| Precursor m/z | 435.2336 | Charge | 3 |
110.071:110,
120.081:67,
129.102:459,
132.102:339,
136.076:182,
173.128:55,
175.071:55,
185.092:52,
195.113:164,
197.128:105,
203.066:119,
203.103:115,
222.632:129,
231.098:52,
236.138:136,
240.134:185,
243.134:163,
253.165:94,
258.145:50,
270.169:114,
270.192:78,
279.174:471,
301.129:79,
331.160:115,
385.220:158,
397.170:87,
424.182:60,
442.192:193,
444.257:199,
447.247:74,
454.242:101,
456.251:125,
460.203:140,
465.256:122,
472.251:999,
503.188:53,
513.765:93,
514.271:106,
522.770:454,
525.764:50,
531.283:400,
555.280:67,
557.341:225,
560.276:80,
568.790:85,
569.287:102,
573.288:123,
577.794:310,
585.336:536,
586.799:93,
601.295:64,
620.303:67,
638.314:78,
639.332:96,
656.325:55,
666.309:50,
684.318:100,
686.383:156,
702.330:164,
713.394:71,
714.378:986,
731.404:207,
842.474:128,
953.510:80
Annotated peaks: 132.10: y1 | 270.19: b2 | 385.22: b3 | 472.25: b4 | 585.34: b5 | 714.38: b6 | 842.47: b7 | 465.26: b8 2+ | 522.77: b9 2+ | 586.80: b10 2+ | 243.13: y2-NH3 | 573.29: y5-NH3 | 702.33: y6-NH3 | 253.17: b2-NH3 | 454.24: b4-H2O | 456.25: b8-H2O 2+ | 513.77: b9-H2O 2+ | 577.79: b10-H2O 2+ | 444.26: a4 | 557.34: a5 | 686.38: a6 | 175.07: int(DS-CO) | 203.07: int(DS) | 240.13: int(EK-H2O) | 258.15: int(EK) | 331.16: int(KSD) | 460.20: int(EKSD) | 514.27: b9-H2O 2+ M+1
Call: IRDSLEKSDQL, 99%
PTMs: none
Molecular formula: C54H94N16O21
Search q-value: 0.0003
Source protein: Exocyst complex component 7 (EXOC7, Q9UPT5)
Taxon: Homo sapiens
Neutral mass: 1302.679 Da

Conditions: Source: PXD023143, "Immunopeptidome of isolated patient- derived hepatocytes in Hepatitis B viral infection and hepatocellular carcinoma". Sampled organism(s): Homo sapiens. Sample conditions: extract: HLA-I bound peptides (immunoprecipitation). Enzyme field: none; sample not digested. Mass spectrometer Orbitrap Fusion Lumos, fragmentation HCD.